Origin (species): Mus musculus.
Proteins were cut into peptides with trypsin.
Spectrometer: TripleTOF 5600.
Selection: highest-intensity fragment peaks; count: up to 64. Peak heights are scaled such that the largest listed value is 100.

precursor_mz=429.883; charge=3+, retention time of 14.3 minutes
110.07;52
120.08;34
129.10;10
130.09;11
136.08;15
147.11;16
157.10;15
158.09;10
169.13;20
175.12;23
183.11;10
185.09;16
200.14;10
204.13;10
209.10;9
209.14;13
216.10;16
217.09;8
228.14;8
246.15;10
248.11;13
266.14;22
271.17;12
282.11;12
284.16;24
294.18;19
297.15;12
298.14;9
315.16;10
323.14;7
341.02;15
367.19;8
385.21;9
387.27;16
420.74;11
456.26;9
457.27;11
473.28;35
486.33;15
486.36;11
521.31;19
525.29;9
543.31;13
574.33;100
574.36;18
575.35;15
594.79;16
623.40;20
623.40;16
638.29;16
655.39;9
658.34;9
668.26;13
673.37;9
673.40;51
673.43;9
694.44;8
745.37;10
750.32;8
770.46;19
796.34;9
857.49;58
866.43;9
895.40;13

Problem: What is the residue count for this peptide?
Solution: Residue count: 13.

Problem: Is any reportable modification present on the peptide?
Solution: No reportable modification.

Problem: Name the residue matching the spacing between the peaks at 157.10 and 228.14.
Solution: Taking the difference yields 71.04, in agreement with alanine (A), residue mass 71.04.

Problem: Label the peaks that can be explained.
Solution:
147.11 y1 +K
294.18 y2 +F
521.31 y5 +GAV
866.43 y8 +SEE
594.79 y12++
157.10 b2 +VG
228.14 b3 +A
638.29 b7
895.40 b10 +EGA
130.09 y1-NH3
129.10 a2
200.14 a3
110.07 imm(H)

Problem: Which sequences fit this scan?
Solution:
1) VGAHGSEEGAVFK - 99%